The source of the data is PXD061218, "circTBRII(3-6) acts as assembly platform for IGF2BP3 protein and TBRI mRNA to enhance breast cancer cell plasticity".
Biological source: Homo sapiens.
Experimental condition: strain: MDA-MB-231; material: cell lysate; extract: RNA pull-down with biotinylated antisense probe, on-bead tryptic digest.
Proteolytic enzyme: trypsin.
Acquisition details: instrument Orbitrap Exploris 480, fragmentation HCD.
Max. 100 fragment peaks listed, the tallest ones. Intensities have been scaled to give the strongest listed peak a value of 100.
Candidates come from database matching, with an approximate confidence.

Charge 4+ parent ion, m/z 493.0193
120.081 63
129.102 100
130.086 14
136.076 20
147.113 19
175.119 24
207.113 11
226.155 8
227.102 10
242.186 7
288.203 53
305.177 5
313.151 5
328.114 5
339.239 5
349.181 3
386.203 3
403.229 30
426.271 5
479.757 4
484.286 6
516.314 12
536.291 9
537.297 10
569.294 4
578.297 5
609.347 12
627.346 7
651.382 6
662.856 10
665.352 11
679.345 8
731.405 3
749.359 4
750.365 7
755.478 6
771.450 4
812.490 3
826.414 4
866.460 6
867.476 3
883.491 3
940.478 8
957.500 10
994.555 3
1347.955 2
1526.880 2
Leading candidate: EESLKSPLKPESQLDLR
ID confidence: high, 99%
Matched intensity: 31% | Backbone bonds with an ion: 6 of 16 | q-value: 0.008 | Species: Homo sapiens | Precursor neutral mass: 1968.048 Da
Fragment ions:
ion	m/z
y2	288.203
y3	403.229
y1	175.119
y4	516.314
y8	957.500
y8-NH3	940.478
y5-NH3	627.346
b8-H2O	866.460
int. LKSP	426.271
b3-H2O	328.114
int. PLK	339.239
b5-H2O	569.294
y6	731.405
b9-H2O	994.555